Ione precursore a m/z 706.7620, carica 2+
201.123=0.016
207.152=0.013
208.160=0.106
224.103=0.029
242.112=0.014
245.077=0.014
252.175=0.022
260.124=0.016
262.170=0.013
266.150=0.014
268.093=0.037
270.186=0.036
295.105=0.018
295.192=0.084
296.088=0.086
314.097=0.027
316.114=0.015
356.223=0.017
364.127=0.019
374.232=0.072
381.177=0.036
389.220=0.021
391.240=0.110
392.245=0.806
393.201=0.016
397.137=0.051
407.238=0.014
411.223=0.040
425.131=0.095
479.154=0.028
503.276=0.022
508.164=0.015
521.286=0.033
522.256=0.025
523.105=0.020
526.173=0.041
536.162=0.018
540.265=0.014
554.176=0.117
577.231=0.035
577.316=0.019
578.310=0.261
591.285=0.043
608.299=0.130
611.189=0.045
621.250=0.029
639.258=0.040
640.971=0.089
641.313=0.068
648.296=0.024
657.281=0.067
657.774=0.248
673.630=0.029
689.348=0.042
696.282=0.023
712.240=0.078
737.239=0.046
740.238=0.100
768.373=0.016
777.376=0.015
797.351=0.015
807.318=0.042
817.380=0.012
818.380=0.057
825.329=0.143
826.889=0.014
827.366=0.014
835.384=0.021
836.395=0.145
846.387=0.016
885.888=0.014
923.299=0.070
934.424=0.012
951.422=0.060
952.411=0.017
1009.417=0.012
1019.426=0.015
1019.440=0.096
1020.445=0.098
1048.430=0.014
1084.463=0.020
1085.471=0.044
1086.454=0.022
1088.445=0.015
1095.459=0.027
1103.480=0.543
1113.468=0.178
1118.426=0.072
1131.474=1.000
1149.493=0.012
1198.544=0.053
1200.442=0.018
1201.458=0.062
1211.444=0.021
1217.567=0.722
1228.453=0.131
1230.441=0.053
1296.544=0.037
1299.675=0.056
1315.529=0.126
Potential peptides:
  LT[Phospho]S[Phospho]DEEGEPSGK[Label:2H(4)], probability 0.99
PTMs: phosphorylation on T2, phosphorylation on S3 and a SILAC label on K12; Molecular formula: C50H79[2H]4N13O30P2; Calculated mass: 1411.5095 Da; Backbone bonds with an ion: 8 of 11; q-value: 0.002; From protein: RNA polymerase-associated protein LEO1 (LEO1, Q8WVC0); Residues: 628-639; Observed mass: 1411.509 Da; Stretches of unproven order: L1-T2, G11-K12
Fragment assignments: y4 at 392.245, y6 at 578.310, prec-H3PO4²⁺ at 657.774, y8 at 836.395, y2 at 208.160, y10-H3PO4 at 1020.445, y3 at 295.192, y4-H2O at 374.232, y10 at 1118.426, b8-H3PO4 at 923.299, y11-H3PO4 at 1201.458, y9 at 951.422, y8-H2O at 818.380, b6-H3PO4 at 737.239, y7-H2O at 689.348, y5 at 521.286, internal-PSG-H2O at 224.103, b4-H3PO4 at 479.154, y5-H2O at 503.276, b3-H3PO4 at 364.127, b2 at 295.105, y9 M+1 at 952.411, internal-EEG at 316.114, internal-PSG at 242.112

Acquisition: Species: Homo sapiens. The proteins had been digested by trypsin. Instrument used: Q Exactive HF-X. These are deconvoluted peaks, so an ion of higher charge, the precursor included, can appear at its 1+ m/z.